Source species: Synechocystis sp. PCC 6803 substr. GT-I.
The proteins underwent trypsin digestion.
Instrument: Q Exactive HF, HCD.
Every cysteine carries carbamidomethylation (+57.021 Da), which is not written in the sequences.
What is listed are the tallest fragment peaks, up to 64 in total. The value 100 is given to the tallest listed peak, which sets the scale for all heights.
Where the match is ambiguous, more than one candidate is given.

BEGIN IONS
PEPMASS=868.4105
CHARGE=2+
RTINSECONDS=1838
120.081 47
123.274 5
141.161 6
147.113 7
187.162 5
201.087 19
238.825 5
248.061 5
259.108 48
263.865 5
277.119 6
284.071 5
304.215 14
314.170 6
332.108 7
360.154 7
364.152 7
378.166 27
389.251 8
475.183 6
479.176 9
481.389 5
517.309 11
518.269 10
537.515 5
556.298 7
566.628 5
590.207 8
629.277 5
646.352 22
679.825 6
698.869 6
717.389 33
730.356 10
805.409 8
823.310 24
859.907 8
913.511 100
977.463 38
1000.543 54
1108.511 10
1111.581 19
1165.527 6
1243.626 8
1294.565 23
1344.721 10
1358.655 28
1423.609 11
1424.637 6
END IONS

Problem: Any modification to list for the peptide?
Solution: Reportable modification: yes; acetylation on the N-terminus.

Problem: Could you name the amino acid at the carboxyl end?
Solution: It is lysine (K).

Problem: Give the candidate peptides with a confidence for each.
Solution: (ac)-SFTDDQSPVAEQNKK 0.99

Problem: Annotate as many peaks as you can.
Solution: Imm-F at 120.081; y1 at 147.113; b2-H2O at 259.108; b2 at 277.119; int(TDD) at 332.108; b3-H2O at 360.154; int(FTD) at 364.152; b3 at 378.166; y3 at 389.251; b4-H2O at 475.183; int(FTDD) at 479.176; y4 at 517.309; b5-H2O at 590.207; y5 at 646.352; y12++ at 679.825; y6 at 717.389; y13++ at 730.356; b7 at 823.310; y8 at 913.511; y9 at 1000.543; y10-NH3 at 1111.581; y11 at 1243.626; y12 at 1358.655
Likely co-fragmented peptide: AEIEGEMGDTSVGSQAR, charge 2, m/z 868.89; its peaks: b2 at 201.087; b3 at 314.170; y5 at 518.269; b6 at 629.277; y10 at 977.463; y11 at 1108.511; y13 at 1294.565; y14 at 1423.609